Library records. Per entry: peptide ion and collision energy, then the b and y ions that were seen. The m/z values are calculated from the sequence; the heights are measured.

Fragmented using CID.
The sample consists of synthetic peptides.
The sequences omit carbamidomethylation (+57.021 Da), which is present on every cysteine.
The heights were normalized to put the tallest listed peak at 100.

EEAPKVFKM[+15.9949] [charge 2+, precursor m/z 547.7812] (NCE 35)
166.053 24 y1
259.092 15 b2
278.142 1 b5^2
294.148 20 y2
327.676 1 b6^2
330.130 8 b3
334.694 7 y5^2
383.220 56 y6^2
401.211 1 b7^2
418.739 100 y7^2
427.182 1 b4
441.217 33 y3
465.258 14 b8^2
483.260 45 y8^2
540.285 29 y4
555.277 3 b5
654.346 12 b6
668.380 12 y5
765.433 88 y6
801.414 10 b7
836.470 32 y7
929.509 33 b8
965.512 1 y8

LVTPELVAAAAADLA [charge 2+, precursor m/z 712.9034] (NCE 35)
213.160 1 b2
314.207 5 b3
318.166 1 y3
389.203 5 y4
411.260 2 b4
460.240 8 y5
531.277 18 y6
540.303 4 b5
602.314 15 y7
653.387 26 b6
673.352 100 y8
752.455 100 b7
772.420 15 y9
823.492 15 b8
885.504 4 y10
894.529 21 b9
965.567 18 b10
1036.604 13 b11
1107.641 20 b12
1111.599 5 y12
1212.647 1 y13
1222.668 5 b13
1311.715 2 y14
1335.752 1 b14

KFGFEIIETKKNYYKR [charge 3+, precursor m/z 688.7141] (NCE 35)
240.634 1 b4^2
276.171 1 b2
303.214 1 y2
305.155 1 b5^2
315.174 1 y4^2
333.192 1 b3
372.195 1 y5^2
418.239 1 b7^2
436.243 3 y6^2
466.277 1 y3
480.261 1 b4
500.290 1 y7^2
533.284 1 b9^2
550.814 11 y8^2
597.332 1 b10^2
609.303 1 b5
615.336 1 y9^2
629.341 3 y4
661.379 5 b11^2
718.401 1 b12^2
722.387 2 b6
728.420 6 y11^2
743.383 11 y5
792.941 4 y12^2
799.932 1 b13^2
835.471 2 b7
866.475 4 y13^2
871.478 9 y6
881.464 3 b14^2
894.986 50 y14^2
945.512 10 b15^2
964.514 5 b8
968.520 100 y15^2
999.573 2 y7
1065.562 2 b9
1100.621 2 y8
1193.656 3 b10
1229.664 2 y9
1321.751 1 b11
1342.748 1 y10
1455.832 1 y11
1584.874 1 y12
1598.858 1 b13
1761.921 1 b14